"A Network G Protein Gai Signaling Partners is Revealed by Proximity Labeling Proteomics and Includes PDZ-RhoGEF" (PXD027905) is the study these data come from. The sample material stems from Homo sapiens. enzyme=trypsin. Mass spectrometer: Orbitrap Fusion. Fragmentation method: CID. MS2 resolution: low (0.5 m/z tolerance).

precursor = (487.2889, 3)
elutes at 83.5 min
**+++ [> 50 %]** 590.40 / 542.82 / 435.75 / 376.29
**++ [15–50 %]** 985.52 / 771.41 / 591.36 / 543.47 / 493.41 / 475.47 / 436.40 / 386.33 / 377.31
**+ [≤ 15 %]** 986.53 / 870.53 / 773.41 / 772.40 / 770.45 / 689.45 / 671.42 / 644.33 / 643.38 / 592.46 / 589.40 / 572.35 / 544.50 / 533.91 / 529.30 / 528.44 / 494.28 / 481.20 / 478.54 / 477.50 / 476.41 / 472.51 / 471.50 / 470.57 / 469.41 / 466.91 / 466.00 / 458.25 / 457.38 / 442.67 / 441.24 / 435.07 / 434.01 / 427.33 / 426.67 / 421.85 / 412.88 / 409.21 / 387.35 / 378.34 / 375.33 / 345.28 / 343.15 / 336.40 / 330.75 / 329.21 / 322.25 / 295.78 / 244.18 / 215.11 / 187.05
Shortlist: {"(tmt)-VQADQVDVK(tmt)": "99%"}
Mods: a TMT 6/10/11-plex tag on the N-terminus and a TMT 6/10/11-plex tag on K9
Chemical formula: C58[13C]8H112N14[15N]2O20
Calculated monoisotopic mass: 1458.8448 Da
Mass error: +0.1 ppm
Bond coverage: 7 of 8
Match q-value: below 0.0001
Protein match: Protein AHNAK2 (AHNAK2, Q8IVF2)
Protein positions: 1057-1065
Species: Homo sapiens
Precursor neutral mass: 1458.845 Da
Residues whose order the peaks leave open: Q2-A3
Ion assignments: {"y1": 376.29, "y2": 475.47, "y3": 590.40, "y3++": 295.78, "y4": 689.45, "y4++": 345.28, "y5++": 409.21, "y6++": 466.91, "b1": 329.21, "b3": 528.44, "b4": 643.38, "b4++": 322.25, "b5": 771.41, "b5++": 386.33, "b6": 870.53, "b6++": 435.75, "b7": 985.52, "b8++": 542.82, "y3-H2O": 572.35, "b2 or y2-H2O": 457.38, "b7++ or y7-H2O++": 493.41, "y1 iso1": 377.31, "y2 iso1": 476.41, "b3 iso1": 529.30, "y3 iso1": 591.36, "b4 iso1": 644.33, "b5 iso1": 772.40}